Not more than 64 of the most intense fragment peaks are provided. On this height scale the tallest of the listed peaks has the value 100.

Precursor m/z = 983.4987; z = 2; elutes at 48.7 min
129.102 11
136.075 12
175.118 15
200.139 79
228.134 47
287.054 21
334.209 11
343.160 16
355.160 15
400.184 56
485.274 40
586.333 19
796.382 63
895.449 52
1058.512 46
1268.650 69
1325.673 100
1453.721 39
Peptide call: [Carbamidomethyl]-GLDGLQGPIYVGTGC[Carbamidomethyl]VFR
Est. probability: 35%
Lower-ranked matches: [Carbamidomethyl]-GLDGIQGPIYVGTGC[Carbamidomethyl]VFR (prob. 35%); none of these (prob. 30%)
The I/L forms fit the peaks equally well.
Measured neutral mass: 1964.983 Da
Fragment assignments, taking the likeliest candidate: 136.075 (Y immonium) | 175.118 (y1) | 200.139 (a2) | 228.134 (b2) | 343.160 (b3) | 400.184 (b4) | 796.382 (y7) | 895.449 (y8) | 1058.512 (y9) | 1268.650 (y11) | 1325.673 (y12) | 1453.721 (y13)

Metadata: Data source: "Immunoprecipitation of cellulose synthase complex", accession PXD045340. Biological source: Arabidopsis thaliana. The sample: material: seedlings; genotype: expressing LTi6b-GFP; treatment: control bait LTi6b-GFP; time: 10 days old; extract: GFP-Trap immunoprecipitation, on-bead trypsin digest. Digested with trypsin. Instrument = Q Exactive; fragmentation = HCD.